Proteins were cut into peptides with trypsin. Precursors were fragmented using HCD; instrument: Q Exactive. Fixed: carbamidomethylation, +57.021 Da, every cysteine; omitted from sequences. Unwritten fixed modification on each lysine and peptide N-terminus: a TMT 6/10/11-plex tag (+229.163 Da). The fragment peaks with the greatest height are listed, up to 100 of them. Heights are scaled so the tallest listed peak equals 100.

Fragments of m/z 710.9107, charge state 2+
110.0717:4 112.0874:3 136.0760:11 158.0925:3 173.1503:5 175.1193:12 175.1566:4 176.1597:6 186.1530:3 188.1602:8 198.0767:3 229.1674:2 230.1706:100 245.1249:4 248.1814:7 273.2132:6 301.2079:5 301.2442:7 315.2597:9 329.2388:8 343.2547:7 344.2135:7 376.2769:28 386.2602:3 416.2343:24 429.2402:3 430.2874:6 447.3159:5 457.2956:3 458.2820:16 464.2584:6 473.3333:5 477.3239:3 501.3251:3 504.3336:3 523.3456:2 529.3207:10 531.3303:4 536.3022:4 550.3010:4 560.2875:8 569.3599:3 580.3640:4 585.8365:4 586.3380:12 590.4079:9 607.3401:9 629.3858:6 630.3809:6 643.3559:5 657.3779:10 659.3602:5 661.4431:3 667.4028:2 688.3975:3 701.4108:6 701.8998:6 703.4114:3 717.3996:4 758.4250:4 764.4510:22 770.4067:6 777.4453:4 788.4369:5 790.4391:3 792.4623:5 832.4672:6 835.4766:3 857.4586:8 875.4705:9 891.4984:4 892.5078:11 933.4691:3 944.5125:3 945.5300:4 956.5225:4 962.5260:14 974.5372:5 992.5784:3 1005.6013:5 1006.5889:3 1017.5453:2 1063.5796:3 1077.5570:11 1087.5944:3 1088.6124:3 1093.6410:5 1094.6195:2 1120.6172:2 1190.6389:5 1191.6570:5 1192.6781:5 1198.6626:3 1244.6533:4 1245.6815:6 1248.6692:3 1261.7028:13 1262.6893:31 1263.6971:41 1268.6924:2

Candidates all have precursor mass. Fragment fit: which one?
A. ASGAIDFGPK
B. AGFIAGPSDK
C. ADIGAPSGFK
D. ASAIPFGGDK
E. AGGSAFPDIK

Candidate C.

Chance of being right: 0.90
Fragment matches: 376.2769 [y1]; 523.3456 [y2]; 580.3640 [y3]; 667.4028 [y4]; 764.4510 [y5]; 835.4766 [y6]; 892.5078 [y7]; 1005.6013 [y8]; 1120.6172 [y9]; 301.2079 [b1]; 416.2343 [b2]; 529.3207 [b3]; 586.3380 [b4]; 657.3779 [b5]; 875.4705 [y7-NH3]; 273.2132 [a1]; 501.3251 [a3]; 629.3858 [a5]; 701.8998 [prec-H2O(2+)]; 230.1706 [cleaved tag]
Likely also present: IDATSASVLASR/2 at m/z 710.40, with 175.1193 [y1]; 458.2820 [b2]; 703.4114 [y7]; 717.3996 [b5]; 788.4369 [b6]; 790.4391 [y8]; 962.5260 [y10]; 974.5372 [b8]; 1077.5570 [y11]